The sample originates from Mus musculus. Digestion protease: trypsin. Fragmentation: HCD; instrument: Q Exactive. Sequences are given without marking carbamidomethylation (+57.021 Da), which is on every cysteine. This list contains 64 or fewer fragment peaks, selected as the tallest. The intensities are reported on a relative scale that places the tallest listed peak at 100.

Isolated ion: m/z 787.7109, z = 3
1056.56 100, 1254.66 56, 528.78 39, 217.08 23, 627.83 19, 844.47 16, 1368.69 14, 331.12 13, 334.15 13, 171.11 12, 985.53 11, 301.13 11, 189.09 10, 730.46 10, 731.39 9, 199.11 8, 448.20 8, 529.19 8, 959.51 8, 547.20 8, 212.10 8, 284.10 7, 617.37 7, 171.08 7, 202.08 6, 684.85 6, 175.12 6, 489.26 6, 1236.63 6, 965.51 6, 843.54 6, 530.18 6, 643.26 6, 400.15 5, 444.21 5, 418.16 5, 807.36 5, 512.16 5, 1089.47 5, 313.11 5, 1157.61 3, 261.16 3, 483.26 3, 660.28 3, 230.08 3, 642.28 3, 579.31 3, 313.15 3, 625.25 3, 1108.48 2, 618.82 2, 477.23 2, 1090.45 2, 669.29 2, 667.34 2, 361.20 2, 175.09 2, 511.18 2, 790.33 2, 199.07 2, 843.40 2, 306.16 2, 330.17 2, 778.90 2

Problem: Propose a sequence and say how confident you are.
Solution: TDNSEIFWNPTPDIK[GG]QWR (0.99)

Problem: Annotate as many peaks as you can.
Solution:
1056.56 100 y7, 1254.66 56 y9, 528.78 39 y7++, 217.08 23 b2, 627.83 19 y9++, 844.47 16 y5, 1368.69 14 y10, 331.12 13 b3, 334.15 13 int(FW), 171.11 12 int(PT-CO), 985.53 11 ?, 301.13 11 int(WN), 189.09 10 a2, 730.46 10 ?, 731.39 9 y4, 199.11 8 int(PT), 448.20 8 int(FWN), 529.19 8 b5-H2O, 959.51 8 y6, 547.20 8 b5, 212.10 8 int(NP), 284.10 7 ?, 617.37 7 ?, 171.08 7 ?, 202.08 6 int(NS), 684.85 6 y10++, 175.12 6 y1, 489.26 6 y3, 1236.63 6 ?, 965.51 6 ?, 843.54 6 ?, 530.18 6 b5-NH3, 643.26 6 ?, 400.15 5 b4-H2O, 444.21 5 int(NSEI), 418.16 5 b4, 807.36 5 b7, 512.16 5 ?, 1089.47 5 b9-H2O, 313.11 5 b3-H2O, 1157.61 3 y8, 261.16 3 int(IF), 483.26 3 ?, 660.28 3 b6, 230.08 3 int(DN), 642.28 3 b6-H2O, 579.31 3 y8++, 313.15 3 int(NPT), 625.25 3 ?, 1108.48 2 ?, 618.82 2 y9-H2O++, 477.23 2 int(SEIF), 1090.45 2 b9-NH3, 669.29 2 ?, 667.34 2 ?, 361.20 2 y2, 175.09 2 ?, 511.18 2 ?, 790.33 2 ?, 199.07 2 b2-H2O, 843.40 2 ?, 306.16 2 int(FW-CO), 330.17 2 int(SEI), 778.90 2 ?

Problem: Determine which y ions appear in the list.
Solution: y1, y2, y3, y4, y5, y6, y7, y8, y9 and y10.

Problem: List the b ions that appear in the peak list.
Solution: b2, b3, b4, b5, b6 and b7.

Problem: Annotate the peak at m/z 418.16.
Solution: The peak at m/z 418.16 belongs to b4, i.e. the first 4 residues (TDNS), charge 1+.

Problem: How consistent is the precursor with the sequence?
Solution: The calculated m/z is 787.7135, so the error is -3.3 ppm.